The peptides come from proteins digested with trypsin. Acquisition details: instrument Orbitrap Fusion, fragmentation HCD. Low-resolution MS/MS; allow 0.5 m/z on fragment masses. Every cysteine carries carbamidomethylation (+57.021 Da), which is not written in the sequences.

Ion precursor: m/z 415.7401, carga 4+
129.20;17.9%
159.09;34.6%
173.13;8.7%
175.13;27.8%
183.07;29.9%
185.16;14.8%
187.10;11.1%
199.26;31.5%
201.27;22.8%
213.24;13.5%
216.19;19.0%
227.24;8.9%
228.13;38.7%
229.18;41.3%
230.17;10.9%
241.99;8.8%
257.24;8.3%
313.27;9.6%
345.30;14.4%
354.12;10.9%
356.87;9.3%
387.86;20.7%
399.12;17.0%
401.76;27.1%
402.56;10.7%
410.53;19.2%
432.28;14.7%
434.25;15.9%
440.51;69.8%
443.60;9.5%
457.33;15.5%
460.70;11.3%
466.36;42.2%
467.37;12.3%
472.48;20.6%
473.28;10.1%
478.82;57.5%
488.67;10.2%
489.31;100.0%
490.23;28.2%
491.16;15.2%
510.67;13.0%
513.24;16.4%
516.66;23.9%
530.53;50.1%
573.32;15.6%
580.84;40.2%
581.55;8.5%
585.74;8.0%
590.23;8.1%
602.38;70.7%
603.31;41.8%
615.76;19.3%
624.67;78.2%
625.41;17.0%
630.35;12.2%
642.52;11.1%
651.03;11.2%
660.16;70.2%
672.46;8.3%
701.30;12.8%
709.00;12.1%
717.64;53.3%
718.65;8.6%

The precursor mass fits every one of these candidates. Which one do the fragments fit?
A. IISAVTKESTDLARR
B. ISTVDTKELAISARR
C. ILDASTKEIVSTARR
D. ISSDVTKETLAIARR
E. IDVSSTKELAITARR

Option C, ILDASTKEIVSTARR. The b and y ion matches total 11 for A, 8 for B, 19 for C, 6 for D and 7 for E.

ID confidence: near certain
Peak annotations: {"y1 +R": 175.13, "y5": 590.23, "y7(2+) +IV": 401.76, "y8(2+) +E": 466.36, "y9(2+) +K": 530.53, "y10(2+) +T": 580.84, "y11(2+) +S": 624.67, "y12(2+) +A": 660.16, "y12(3+)": 440.51, "y13(2+) +D": 717.64, "y13(3+)": 478.82, "b2 +IL": 227.24, "a2": 199.26, "y5-NH3 or a6": 573.32}